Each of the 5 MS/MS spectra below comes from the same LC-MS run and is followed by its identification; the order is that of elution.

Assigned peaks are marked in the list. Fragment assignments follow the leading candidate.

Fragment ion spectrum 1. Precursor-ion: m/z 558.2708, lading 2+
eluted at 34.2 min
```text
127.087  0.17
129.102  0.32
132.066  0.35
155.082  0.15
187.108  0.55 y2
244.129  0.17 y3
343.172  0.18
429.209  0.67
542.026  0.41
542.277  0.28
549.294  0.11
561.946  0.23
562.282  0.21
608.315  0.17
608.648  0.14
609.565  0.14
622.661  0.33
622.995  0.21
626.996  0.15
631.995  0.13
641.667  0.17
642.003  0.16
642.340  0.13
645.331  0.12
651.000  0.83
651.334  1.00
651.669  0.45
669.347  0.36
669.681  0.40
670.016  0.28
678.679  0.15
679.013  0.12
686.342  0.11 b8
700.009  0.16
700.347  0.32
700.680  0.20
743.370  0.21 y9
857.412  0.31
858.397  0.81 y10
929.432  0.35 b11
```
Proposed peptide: SGLDGAKGDAGPA (confidence 90%)

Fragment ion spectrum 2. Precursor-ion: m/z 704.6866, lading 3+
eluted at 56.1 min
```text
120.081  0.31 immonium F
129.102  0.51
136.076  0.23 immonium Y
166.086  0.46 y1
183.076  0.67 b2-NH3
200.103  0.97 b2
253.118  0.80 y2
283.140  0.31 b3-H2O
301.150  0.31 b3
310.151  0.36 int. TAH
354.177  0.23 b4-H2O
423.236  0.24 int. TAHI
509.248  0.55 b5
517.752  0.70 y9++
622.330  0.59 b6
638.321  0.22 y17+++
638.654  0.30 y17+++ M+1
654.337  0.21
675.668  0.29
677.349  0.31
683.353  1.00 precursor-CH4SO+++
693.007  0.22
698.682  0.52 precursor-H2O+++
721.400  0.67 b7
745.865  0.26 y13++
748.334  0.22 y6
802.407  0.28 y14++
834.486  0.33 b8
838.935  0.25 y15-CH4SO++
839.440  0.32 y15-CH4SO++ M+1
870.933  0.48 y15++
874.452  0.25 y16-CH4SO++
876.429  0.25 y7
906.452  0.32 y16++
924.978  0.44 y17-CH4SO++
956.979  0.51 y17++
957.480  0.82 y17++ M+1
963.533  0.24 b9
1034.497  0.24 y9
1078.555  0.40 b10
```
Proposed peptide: AQTAHIVLEDGTKM(+15.99)KGYSF (confidence 99%)

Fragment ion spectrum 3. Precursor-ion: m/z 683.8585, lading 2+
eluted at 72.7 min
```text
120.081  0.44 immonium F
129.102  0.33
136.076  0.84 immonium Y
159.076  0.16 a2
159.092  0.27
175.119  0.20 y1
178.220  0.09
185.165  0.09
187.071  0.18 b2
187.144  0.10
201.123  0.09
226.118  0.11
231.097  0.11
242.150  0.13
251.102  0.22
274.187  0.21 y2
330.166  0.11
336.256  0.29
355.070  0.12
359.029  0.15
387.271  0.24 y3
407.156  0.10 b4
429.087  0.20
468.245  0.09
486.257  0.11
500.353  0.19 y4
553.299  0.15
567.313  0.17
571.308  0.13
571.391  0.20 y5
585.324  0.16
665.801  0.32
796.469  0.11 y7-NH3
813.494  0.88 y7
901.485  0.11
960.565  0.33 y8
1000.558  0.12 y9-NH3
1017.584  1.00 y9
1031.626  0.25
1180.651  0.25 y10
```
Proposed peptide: GEYGFQNALIVR (confidence 99%)

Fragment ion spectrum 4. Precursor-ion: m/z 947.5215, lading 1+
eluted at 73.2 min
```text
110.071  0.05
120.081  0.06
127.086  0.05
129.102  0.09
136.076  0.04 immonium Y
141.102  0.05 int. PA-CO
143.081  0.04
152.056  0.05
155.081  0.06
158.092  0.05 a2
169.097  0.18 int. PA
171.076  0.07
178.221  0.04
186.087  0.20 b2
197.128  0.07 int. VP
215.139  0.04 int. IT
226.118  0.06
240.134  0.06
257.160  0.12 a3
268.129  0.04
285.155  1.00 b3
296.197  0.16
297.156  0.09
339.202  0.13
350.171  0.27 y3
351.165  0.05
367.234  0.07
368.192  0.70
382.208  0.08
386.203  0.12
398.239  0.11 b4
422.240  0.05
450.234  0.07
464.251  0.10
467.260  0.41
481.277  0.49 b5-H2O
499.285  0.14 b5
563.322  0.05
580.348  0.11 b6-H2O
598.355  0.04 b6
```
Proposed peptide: NAVITVPAY (confidence 95%)

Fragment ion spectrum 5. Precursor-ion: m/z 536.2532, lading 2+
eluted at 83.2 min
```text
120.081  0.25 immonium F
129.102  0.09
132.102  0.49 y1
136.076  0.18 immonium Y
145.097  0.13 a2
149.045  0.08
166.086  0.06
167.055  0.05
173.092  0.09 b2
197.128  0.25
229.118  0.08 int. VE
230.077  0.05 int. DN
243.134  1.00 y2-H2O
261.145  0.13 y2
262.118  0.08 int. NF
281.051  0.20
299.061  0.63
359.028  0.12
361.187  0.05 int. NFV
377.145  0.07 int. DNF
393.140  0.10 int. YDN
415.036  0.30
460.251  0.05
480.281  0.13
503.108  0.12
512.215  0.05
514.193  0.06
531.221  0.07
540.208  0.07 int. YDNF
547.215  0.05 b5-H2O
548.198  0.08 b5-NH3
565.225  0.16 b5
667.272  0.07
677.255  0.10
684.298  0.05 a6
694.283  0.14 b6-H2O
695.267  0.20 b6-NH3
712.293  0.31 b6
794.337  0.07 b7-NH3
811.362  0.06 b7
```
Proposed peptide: TAYDNFVEL (confidence 95%)

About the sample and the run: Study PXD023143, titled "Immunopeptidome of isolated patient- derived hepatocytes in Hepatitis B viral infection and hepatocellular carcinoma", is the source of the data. Material from Homo sapiens was analysed. Experimental condition: extract: HLA-I bound peptides (immunoprecipitation). Proteolytic digestion was not part of the sample preparation. For these measurements the instrument was Orbitrap Fusion Lumos and fragmentation was done by HCD.